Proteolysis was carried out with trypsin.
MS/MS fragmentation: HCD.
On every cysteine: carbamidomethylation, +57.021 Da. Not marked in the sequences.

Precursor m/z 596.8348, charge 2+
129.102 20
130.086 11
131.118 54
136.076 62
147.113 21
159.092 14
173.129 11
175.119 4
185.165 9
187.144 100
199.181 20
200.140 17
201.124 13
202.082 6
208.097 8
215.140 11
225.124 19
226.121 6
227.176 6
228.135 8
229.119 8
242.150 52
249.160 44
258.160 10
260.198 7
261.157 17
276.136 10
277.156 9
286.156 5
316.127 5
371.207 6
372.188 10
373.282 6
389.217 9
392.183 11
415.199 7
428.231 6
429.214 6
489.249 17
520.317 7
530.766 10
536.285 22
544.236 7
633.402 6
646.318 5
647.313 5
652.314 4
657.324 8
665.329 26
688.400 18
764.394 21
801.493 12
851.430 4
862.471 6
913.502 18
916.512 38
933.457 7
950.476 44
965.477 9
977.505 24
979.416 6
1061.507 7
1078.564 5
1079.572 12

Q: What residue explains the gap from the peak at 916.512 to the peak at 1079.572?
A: The distance between the peaks is 163.060, which fits the residue mass of tyrosine (Y), 163.063.

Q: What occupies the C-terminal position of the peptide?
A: Lysine, K.

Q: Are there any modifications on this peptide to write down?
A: The answer is no.

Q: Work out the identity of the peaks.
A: {"y1-H2O": 129.102, "y1-NH3": 130.086, "immonium Y": 136.076, "y1": 147.113, "a2": 249.160, "y2": 260.198, "b2": 277.156, "internal SNN": 316.127, "y3": 373.282, "b3": 392.183, "internal ISNN": 429.214, "y6": 688.400, "y8": 916.512, "y9": 1079.572}

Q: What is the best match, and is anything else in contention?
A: LYDISNNIIK
ID confidence: very strong
Likely co-fragmented peptide: LQWVEFQNK, charge 2, m/z 596.32; its peaks: b2 242.150, y2 261.157, y3 389.217, b3 428.231, y4 536.285, y5 665.329, y6 764.394, y7 950.476